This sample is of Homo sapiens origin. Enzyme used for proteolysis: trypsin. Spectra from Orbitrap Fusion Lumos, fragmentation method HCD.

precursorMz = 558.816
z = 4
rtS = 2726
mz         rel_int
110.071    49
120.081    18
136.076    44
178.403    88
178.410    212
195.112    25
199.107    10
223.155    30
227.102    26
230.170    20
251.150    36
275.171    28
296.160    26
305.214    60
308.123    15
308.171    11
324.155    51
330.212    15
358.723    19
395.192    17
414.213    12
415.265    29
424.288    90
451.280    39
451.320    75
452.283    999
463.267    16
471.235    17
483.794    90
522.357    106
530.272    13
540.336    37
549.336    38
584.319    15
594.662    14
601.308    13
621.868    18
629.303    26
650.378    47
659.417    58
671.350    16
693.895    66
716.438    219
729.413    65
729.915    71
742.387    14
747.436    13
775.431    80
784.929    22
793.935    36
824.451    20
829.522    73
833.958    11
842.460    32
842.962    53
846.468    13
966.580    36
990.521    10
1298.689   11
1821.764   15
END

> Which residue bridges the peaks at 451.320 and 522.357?
The peaks are 71.037 apart, matching alanine (A) with residue mass 71.037.

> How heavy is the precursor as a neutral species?
First m/z − 1.00728, then × 4: 2231.235 Da.

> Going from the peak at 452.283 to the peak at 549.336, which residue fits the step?
The match is proline (P): gap 97.053, residue mass 97.053.

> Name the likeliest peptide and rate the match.
  [+304.2071]-FPPEASGYLHIGHAK[+304.2071] (confidence 0.99)

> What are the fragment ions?
y1 (451.320) | y2 (522.357) | y3 (659.417) | y3^2 (330.212) | y4 (716.438) | y4^2 (358.723) | y5 (829.522) | y5^2 (415.265) | y6 (966.580) | y6^2 (483.794) | y7^2 (540.336) | y8^2 (621.868) | y9^2 (650.378) | y10^2 (693.895) | y11^2 (729.413) | y12^2 (793.935) | y13^2 (842.460) | b1 (452.283) | b2 (549.336) | b4 (775.431) | b5 (846.468) | b7 (990.521) | y12-18^2 (784.929) | a1 (424.288) | a4 (747.436) | int PP (195.112) | int PE-28 (199.107) | int LH-28 (223.155) | int PE (227.102) | int LH (251.150) | int SGY (308.123) | int HIG (308.171) | int PPE (324.155) | int PPEA (395.192) | int YLH (414.213) | int GYLH (471.235) | imm(H) (110.071) | imm(F) (120.081) | imm(Y) (136.076) | whole tag (305.214) | y11^2 isotope (729.915) | y13^2 isotope (842.962)

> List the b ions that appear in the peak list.
b1, b2, b4, b5 and b7.